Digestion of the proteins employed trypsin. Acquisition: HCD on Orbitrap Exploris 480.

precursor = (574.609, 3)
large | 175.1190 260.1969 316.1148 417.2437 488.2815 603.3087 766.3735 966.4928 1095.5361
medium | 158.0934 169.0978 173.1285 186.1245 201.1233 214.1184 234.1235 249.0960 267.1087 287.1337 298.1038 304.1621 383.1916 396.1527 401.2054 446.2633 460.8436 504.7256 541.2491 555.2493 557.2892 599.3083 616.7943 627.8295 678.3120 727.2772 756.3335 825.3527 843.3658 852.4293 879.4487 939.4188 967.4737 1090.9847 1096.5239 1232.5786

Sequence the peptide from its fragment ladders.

The precursor ion at m/z 574.609 carries charge 3+, so its neutral mass is 1720.805 Da.

y ions read from the C-terminal end; the starting point is water plus a proton (19.018):
y1 175.1190: +156.1012 = R
y2 304.1621: +129.0431 = E
y3 417.2437: +113.0816 = L/I
y4 488.2815: +71.0378 = A
y5 603.3087: +115.0272 = D
y6 766.3735: +163.0648 = Y
y7 879.4487: +113.0752 = L/I
y8 966.4928: +87.0441 = S
y9 1095.5361: +129.0433 = E
y10 1232.5786: +137.0425 = H
The last y ion falls 489.23 short of MH+, which corresponds to a gap of unknown composition

The b-ion series, read from the N-terminus, with a start of 1.007 (one proton):
b2 214.1184: +213.1111 = maybe G + R, or N + V; order not shown
b? 756.3335: +542.2151 = a gap of unknown composition
b? 843.3658: +87.0323 = S

Between the cleavages of b 214.1184 and y 1232.5786, by the precursor mass: 276.12 = maybe E + F; order not shown

Reading, N- to C-terminus: [213.1111][276.12]HESLYDALER (unresolved stretches are given as masses). L is written for L/I.

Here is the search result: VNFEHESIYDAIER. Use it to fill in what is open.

213.1111 Da is VN, whose residues add up to 213.111.
276.12 Da is FE, whose residues add up to 276.111.
Peptide mass: 1720.806 Da (calculated).

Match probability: 99%
Fragment annotation: 158.0934 y1-NH3+ | 173.1285 int(SI-CO) | 175.1190 y1+ | 186.1245 a2+ | 201.1233 int(SI) | 214.1184 b2+ | 249.0960 int(EH-H2O) | 267.1087 int(EH) | 287.1337 y2-NH3+ | 304.1621 y2+ | 396.1527 int(EHE) | 417.2437 y3+ | 488.2815 y4+ | 603.3087 y5+ | 616.7943 y10++ | 756.3335 b6+ | 766.3735 y6+ | 825.3527 b7-H2O+ | 843.3658 b7+ | 879.4487 y7+ | 939.4188 b8-NH3+ | 966.4928 y8+ | 1095.5361 y9+ | 1232.5786 y10+